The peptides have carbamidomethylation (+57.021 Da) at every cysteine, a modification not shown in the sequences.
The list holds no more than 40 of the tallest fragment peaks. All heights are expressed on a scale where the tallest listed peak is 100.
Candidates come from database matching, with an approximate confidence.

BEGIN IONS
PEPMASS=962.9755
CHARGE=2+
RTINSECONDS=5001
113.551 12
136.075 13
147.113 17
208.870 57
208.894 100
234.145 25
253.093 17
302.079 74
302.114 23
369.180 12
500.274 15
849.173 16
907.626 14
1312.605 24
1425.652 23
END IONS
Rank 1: IEGSLLDDTDKFVEESK
Probability correct: 90%
Modified residues: none
Molecular formula: C83H133N19O33
Calculated monoisotopic mass: 1923.9313 Da
Precursor error: +2.7 ppm
Observed mass: 1923.936 Da
Order not fixed by the main ion series: I1-L5, D7-E15
Annotated peaks:
147.11 y1
234.15 y2
369.18 b4-H2O
500.27 b5
1312.61 y11
1425.65 y12

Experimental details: Sample organism: Arabidopsis thaliana. Experimental condition: strain: Columbia-0; genotype: wild type. Digestion: trypsin. Fragmentation: HCD; instrument: Q Exactive HF.